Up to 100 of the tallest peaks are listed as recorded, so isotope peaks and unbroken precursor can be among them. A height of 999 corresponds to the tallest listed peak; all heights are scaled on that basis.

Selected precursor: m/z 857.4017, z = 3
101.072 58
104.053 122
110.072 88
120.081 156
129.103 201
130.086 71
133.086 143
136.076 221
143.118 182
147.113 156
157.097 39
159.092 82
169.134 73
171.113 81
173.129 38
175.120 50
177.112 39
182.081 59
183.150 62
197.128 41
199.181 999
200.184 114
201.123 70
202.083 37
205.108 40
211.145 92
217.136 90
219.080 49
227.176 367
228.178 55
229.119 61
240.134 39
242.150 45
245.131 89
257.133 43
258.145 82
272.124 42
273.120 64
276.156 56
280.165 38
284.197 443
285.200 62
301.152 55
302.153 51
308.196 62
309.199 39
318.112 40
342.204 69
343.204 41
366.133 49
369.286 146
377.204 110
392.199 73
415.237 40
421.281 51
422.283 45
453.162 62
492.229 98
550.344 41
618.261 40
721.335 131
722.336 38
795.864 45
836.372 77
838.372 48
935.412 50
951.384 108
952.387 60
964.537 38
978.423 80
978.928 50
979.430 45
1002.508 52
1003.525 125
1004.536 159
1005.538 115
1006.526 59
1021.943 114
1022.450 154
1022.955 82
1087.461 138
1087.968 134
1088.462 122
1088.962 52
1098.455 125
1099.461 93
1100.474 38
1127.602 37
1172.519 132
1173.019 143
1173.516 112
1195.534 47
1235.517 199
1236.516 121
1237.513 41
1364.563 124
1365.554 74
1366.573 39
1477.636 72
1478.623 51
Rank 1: LIGIMSSYDLLEHFDDTQDTEK
Confidence in the match: 0.99
Also possible: nothing close
Modifications: none; Molecular formula: C112H172N26O41S; Monoisotopic mass: 2569.1894 Da; Precursor mass error: -2.4 ppm; Share of listed intensity explained: 73%; Cleavages seen: 17 of 21; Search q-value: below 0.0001; From protein: LD29322p (Dmel\CG8507, Q9VH64); Taxon: Drosophila melanogaster
Fragment matches: 147.11 -> y1, 276.16 -> y2, 377.20 -> y3, 492.23 -> y4, 721.34 -> y6, 836.37 -> y7, 951.38 -> y8, 1098.46 -> y9, 1235.52 -> y10, 618.26 -> y10++, 1364.56 -> y11, 1477.64 -> y12, 795.86 -> y13++, 978.42 -> y16++, 1021.94 -> y17++, 1087.46 -> y18++, 1172.52 -> y20++, 227.18 -> b2, 284.20 -> b3, 129.10 -> y1-H2O, 130.09 -> y1-NH3, 258.15 -> y2-H2O, 199.18 -> a2, 143.12 -> int. IG-CO, 171.11 -> int. IG, 201.12 -> int. DL-CO, 217.14 -> int. IM-CO, 219.08 -> int. MS, 229.12 -> int. DL, 245.13 -> int. IM, 302.15 -> int. GIM, 342.20 -> int. DLL, 415.24 -> int. IGIM, 453.16 -> int. SSYD, 101.07 -> imm(Q), 104.05 -> imm(M), 110.07 -> imm(H), 120.08 -> imm(F), 136.08 -> imm(Y), 200.18 -> a2 M+1, 228.18 -> b2 M+1, 285.20 -> b3 M+1, 722.34 -> y6 M+1, 952.39 -> y8 M+1, 978.93 -> y16++ M+1, 979.43 -> y16++ M+2, 1022.45 -> y17++ M+1, 1022.96 -> y17++ M+2, 1087.97 -> y18++ M+1, 1088.46 -> y18++ M+2, 1088.96 -> y18++ M+3, 1099.46 -> y9 M+1, 1100.47 -> y9 M+2, 1173.02 -> y20++ M+1, 1173.52 -> y20++ M+2, 1236.52 -> y10 M+1, 1237.51 -> y10 M+2

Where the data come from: Organism of origin: Drosophila melanogaster. The peptides come from proteins digested with trypsin. Instrument: Q Exactive; fragmentation: HCD.